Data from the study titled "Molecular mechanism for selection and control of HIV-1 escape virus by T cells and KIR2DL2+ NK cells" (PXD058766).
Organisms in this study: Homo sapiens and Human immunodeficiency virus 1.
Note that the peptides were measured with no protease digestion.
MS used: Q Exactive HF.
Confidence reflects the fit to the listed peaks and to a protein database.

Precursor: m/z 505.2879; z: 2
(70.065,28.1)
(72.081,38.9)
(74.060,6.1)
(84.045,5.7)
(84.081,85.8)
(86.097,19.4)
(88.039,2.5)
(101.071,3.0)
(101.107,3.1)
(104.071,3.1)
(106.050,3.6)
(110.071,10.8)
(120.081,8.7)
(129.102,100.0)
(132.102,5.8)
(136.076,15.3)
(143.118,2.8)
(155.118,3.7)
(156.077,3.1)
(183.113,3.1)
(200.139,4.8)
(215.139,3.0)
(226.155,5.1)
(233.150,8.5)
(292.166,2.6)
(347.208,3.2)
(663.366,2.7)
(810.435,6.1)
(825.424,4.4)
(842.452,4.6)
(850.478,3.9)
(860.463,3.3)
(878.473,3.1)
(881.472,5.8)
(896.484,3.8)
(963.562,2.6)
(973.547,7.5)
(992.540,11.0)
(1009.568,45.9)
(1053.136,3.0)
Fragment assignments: y1+ +L at 132.102, y2+ +T at 233.150, y6+ at 663.366, y7+ +F at 810.435, y8+ +A at 881.472, b2+ +KA at 200.139, b3+ +F at 347.208, b8+ at 878.473, y2-H2O+ at 215.139, b2-NH3+ at 183.113, b8-H2O+ at 860.463, a1+ at 101.107, a8+ at 850.478, parent+ at 1009.568, imm(T) at 74.060, imm(Q-NH3) at 84.045, imm(K-NH3) at 84.081, imm(L/I) at 86.097, imm(Q) at 101.071, imm(F) at 120.081
Top candidate: KAFKQSSTL
Match confidence: fair
Other possibilities: KAFSQKSTL [speculative]
Observed mass: 1008.561 Da